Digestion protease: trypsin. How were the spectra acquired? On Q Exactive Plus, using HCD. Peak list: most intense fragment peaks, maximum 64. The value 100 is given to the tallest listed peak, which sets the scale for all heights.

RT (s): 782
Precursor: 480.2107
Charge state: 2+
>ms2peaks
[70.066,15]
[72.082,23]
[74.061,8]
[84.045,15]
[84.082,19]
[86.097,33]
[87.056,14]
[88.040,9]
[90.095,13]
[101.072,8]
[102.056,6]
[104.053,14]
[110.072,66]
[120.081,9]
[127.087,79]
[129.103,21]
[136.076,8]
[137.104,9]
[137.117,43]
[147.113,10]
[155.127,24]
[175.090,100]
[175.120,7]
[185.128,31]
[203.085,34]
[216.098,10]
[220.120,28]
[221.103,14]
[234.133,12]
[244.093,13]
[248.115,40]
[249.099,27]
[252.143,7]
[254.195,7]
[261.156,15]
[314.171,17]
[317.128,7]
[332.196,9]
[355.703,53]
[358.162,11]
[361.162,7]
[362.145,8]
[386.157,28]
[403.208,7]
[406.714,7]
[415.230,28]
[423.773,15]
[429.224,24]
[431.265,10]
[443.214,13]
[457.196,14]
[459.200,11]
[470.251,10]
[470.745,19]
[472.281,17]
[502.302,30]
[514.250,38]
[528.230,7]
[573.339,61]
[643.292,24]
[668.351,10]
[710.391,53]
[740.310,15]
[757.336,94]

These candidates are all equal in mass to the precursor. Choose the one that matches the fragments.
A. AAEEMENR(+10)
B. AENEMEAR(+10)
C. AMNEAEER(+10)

It's C: AMNEAEER(+10). Matched ions (b and y): 1 for A, 1 for B and 8 for C.

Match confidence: 0.99
Ions assigned:
ion	m/z
y1	185.128
y2	314.171
y3	443.214
y4	514.250
y5	643.292
y6	757.336
b2	203.085
b3	317.128
y6-17	740.310
a2	175.090
immonium E-18	84.045
immonium N	87.056
immonium E	102.056
immonium M	104.053